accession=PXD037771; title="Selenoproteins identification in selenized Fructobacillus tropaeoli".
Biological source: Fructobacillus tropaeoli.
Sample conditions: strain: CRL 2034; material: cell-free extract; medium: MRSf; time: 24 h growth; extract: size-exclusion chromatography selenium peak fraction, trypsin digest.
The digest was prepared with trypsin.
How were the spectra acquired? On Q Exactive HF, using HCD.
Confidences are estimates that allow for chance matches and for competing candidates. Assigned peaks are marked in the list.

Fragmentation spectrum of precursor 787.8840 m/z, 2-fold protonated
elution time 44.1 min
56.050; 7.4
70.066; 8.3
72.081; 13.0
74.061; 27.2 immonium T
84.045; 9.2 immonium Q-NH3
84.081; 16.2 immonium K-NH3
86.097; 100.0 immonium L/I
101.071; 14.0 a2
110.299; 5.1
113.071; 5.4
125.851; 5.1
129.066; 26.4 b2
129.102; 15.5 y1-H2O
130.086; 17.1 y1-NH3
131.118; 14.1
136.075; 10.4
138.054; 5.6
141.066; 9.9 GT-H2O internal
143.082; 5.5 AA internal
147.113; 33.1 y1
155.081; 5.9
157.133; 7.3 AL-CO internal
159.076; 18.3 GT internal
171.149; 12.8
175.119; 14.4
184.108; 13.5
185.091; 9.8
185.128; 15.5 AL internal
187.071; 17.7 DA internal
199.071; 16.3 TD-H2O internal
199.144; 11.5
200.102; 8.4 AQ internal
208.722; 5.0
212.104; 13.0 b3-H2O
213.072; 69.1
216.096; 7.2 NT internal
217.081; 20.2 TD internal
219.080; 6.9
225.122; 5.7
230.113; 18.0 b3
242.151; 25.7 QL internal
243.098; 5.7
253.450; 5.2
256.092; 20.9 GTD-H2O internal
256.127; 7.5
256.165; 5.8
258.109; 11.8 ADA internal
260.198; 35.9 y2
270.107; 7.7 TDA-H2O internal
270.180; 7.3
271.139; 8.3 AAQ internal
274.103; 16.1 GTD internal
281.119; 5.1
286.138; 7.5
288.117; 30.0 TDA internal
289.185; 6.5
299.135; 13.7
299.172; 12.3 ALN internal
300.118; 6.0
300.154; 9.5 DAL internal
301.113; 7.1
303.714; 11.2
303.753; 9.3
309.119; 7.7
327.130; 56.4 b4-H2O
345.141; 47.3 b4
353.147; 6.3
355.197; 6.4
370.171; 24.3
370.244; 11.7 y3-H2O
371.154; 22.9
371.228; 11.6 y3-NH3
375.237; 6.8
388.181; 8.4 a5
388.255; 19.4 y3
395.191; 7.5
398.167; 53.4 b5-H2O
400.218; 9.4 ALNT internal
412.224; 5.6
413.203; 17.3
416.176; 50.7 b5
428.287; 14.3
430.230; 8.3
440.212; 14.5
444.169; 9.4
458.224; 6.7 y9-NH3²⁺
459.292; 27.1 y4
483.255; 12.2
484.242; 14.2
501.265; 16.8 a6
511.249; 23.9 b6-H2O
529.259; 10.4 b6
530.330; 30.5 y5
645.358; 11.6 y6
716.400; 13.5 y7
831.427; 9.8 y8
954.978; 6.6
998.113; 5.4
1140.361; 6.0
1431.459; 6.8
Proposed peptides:
- AGTDALNTDADAAQLK (confidence 99%)
Chemical formula: C64H107N19O27
Calculated mass: 1573.7584 Da
Matched intensity: 66%
Backbone bonds with an ion: 13 of 15
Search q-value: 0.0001
Observed mass: 1573.753 Da
Order taken from the database: A1-G2, N7-T8